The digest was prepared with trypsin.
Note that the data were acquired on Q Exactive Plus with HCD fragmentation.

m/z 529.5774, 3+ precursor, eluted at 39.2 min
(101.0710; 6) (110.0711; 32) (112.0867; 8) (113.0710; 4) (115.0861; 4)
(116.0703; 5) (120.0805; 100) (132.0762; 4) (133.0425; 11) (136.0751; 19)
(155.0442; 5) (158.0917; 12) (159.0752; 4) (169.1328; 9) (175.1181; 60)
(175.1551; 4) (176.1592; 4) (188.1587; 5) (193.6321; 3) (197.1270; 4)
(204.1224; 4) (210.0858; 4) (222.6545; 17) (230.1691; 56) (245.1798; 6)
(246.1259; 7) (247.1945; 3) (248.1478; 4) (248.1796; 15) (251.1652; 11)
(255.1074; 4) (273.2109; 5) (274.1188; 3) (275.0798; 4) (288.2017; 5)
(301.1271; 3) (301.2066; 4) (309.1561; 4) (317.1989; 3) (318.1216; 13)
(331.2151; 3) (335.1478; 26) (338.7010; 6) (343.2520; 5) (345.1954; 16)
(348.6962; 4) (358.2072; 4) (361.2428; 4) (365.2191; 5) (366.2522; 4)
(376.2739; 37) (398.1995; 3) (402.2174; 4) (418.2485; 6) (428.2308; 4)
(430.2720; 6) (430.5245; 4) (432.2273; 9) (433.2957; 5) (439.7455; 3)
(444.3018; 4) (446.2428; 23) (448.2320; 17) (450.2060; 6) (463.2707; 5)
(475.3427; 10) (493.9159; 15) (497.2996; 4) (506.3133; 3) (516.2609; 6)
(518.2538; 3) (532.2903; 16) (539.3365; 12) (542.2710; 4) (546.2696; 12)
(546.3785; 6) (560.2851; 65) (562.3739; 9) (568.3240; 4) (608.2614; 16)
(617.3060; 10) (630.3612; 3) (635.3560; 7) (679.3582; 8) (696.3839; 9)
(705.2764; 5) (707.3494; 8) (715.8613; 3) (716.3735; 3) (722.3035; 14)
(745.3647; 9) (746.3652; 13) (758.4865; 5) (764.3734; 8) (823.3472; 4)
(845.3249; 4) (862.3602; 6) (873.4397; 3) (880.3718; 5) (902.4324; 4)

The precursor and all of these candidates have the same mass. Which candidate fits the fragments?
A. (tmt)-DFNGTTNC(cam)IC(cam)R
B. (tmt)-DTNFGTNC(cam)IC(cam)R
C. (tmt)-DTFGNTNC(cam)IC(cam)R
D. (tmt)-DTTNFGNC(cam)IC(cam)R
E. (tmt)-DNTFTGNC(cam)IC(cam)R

Choose B, (tmt)-DTNFGTNC(cam)IC(cam)R.

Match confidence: 0.99
Ion assignments: 112.0867 is R-NH3 immonium, 120.0805 is F immonium, 133.0425 is C(cam) immonium, 158.0917 is y1-NH3, 159.0752 is internal-GT, 175.1181 is y1, 230.1691 is tag ion, 246.1259 is internal-C(cam)I-CO, 274.1188 is internal-C(cam)I, 275.0798 is internal-NC(cam), 317.1989 is a1, 318.1216 is y2-NH3, 335.1478 is y2, 345.1954 is b1, 418.2485 is a2, 428.2308 is b2-H2O, 446.2428 is b2, 448.2320 is y3, 532.2903 is a3, 542.2710 is b3-H2O, 560.2851 is b3, 608.2614 is y4, 679.3582 is a4, 705.2764 is y5-NH3, 707.3494 is b4, 722.3035 is y5, 746.3652 is b5-H2O, 764.3734 is b5, 823.3472 is y6, 862.3602 is y7-H2O, 880.3718 is y7